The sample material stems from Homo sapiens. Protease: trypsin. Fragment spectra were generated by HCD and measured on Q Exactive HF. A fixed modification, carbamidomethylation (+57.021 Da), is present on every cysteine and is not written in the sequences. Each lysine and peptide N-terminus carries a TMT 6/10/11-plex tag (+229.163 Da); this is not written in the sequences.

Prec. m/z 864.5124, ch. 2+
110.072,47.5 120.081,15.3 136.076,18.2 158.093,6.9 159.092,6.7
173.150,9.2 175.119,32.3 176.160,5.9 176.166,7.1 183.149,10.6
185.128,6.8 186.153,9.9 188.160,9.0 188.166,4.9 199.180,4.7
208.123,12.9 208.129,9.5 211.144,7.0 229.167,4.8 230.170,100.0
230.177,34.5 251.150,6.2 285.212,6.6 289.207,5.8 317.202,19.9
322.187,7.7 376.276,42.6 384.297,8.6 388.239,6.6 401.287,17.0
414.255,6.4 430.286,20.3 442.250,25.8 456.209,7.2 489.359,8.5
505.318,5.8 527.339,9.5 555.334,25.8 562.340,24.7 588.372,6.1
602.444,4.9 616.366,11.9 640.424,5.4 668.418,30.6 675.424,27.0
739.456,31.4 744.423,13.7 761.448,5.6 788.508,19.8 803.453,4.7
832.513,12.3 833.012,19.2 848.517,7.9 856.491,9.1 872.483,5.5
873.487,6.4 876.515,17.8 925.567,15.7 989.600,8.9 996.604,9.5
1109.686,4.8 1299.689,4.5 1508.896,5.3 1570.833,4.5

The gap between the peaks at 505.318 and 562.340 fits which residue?
Subtraction gives 57.022, which matches the residue mass of glycine (G) (57.021).

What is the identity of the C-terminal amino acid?
Residue: lysine (K).

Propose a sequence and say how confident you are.
M[+15.9949]ELLAHLLGEK
Est. probability: 0.99

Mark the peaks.
230.170 whole tag; 110.072 imm(H); 376.276 y1; 739.456 b5-CH4SO; 668.418 b4-CH4SO; 675.424 y4; 555.334 b3-CH4SO; 442.250 b2-CH4SO; 562.340 y3; 788.508 y5; 833.012 p-CH4SO^2+ iso1; 876.515 b6-CH4SO; 925.567 y6; 832.513 p-CH4SO^2+; 996.604 y7; 989.600 b7-CH4SO; 322.187 int(LAH); 505.318 y2; 1109.686 y8; 803.453 b5